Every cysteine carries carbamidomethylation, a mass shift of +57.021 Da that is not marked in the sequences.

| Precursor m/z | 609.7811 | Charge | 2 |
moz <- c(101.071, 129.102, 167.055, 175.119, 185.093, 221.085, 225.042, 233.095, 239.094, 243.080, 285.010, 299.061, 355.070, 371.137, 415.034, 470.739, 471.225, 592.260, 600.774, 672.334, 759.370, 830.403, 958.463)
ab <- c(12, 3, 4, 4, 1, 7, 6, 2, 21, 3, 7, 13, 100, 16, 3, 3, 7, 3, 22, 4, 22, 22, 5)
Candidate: EMQASSHATTR
Probability: 0.99
Molecular formula: C47H79N17O19S
Error: +1.4 ppm
Share of listed intensity explained: 42%
Bond coverage: 5 of 10
Source protein: cyclic-guanylate-specific phosphodiesterase (PP_3435, Q88HC5)
Protein positions: 40-50
Neutral mass: 1217.548 Da
Order not fixed by the main ion series: E1-M2, S6-T10
Matched peaks: immonium Q = 101.071; y1 = 175.119; a2 = 233.095; b2-H2O = 243.080; b3-H2O = 371.137; y9-H2O 2+ = 470.739; y9-NH3 2+ = 471.225; precursor-H2O 2+ = 600.774; y6 = 672.334; y7 = 759.370; y8 = 830.403; y9 = 958.463

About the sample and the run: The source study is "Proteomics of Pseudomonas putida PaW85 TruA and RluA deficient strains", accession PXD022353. Sample from Pseudomonas putida KT2440. Experimental condition: strain: PaW85 (KT2440 isogenic); material: whole cells; genotype: wild type; medium: M9 glucose + casamino acids; time: mid-log phase. The proteins had been digested by trypsin. The mass spectrometer was LTQ Orbitrap XL.